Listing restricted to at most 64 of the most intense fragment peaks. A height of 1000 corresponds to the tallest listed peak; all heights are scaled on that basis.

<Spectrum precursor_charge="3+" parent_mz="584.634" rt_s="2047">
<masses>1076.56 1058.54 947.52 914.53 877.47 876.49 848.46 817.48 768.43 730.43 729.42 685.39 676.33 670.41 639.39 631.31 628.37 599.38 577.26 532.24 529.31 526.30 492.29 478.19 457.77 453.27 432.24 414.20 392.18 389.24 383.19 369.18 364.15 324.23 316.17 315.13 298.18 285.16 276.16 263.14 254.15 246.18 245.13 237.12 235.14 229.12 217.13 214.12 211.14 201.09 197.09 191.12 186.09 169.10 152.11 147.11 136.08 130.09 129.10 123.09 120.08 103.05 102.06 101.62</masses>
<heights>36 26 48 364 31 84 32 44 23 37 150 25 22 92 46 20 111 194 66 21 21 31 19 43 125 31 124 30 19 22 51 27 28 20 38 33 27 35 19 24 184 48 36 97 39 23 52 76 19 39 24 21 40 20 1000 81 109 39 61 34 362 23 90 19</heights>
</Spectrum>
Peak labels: 147.11 -> y1; 246.18 -> y2; 432.24 -> y4; 628.37 -> y5; 729.42 -> y6; 876.49 -> y7; 947.52 -> y8; 1076.56 -> y9; 214.12 -> b2; 285.16 -> b3; 414.20 -> b4; 577.26 -> b5; 676.33 -> b6; 129.10 -> y1-H2O; 130.09 -> y1-NH3; 1058.54 -> y9-H2O; 197.09 -> b2-NH3; 315.13 -> int. NAE; 364.15 -> int. AEY; 383.19 -> int. K(cr)GE; 392.18 -> int. EYV; 478.19 -> int. NAEY; 102.06 -> immonium E; 120.08 -> immonium F; 136.08 -> immonium Y
Suggested sequence: VNAEYVEAFTK(cr)GEVK (confidence 0.99)
Modifications: crotonylation on K11 | Elemental formula: C80H122N18O26 | Intensity explained: 38% | Bond coverage: 12 of 14 | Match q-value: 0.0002 | Source protein: ATP synthase subunit alpha (atpA, P0ABB2) | Species: Escherichia coli | Measured neutral mass: 1750.880 Da | Residues the ladder does not order: V1-N2, G12-E13

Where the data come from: This one is from Escherichia coli. Proteolysis: trypsin. Peptides were fragmented with HCD and the spectra were recorded on Q Exactive.